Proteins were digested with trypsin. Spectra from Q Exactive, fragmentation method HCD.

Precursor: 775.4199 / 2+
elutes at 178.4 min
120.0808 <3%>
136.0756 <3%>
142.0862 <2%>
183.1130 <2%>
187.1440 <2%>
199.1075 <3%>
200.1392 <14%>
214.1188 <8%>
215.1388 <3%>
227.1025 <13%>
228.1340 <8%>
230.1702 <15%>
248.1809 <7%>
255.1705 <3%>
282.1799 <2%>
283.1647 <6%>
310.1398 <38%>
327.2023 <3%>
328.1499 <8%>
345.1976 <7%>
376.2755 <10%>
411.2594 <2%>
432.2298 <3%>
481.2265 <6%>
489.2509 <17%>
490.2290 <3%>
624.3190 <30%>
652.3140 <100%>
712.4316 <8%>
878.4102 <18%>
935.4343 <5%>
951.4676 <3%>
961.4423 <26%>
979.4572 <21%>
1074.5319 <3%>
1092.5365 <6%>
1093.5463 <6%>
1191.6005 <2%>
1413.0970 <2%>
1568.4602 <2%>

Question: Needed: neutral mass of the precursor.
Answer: 1548.825 Da, where the mass equals 2 times (m/z − 1.00728).

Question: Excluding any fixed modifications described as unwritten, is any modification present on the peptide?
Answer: Yes. Mods: a TMT 6/10/11-plex tag on the N-terminus.

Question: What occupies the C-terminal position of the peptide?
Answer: Leucine or isoleucine, symbol L/I.

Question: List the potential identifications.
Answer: (+229.16)-DSGYPETLVNLI [firm]

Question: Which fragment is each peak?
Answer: 136.0756 [imm Y]; 187.1440 [TL-CO internal]; 199.1075 [PE-CO internal]; 200.1392 [NL-CO internal]; 214.1188 [VN internal]; 215.1388 [TL internal]; 227.1025 [PE internal]; 228.1340 [NL internal]; 230.1702 [intact tag]; 310.1398 [PET-H2O internal]; 327.2023 [LVN internal]; 328.1499 [PET internal]; 345.1976 [b1]; 432.2298 [b2]; 489.2509 [b3]; 624.3190 [a4]; 652.3140 [b4]; 878.4102 [b6]; 951.4676 [a7]; 961.4423 [b7-H2O]; 979.4572 [b7]; 1074.5319 [b8-H2O]; 1092.5365 [b8]; 1093.5463 [b8 isotope]; 1191.6005 [b9]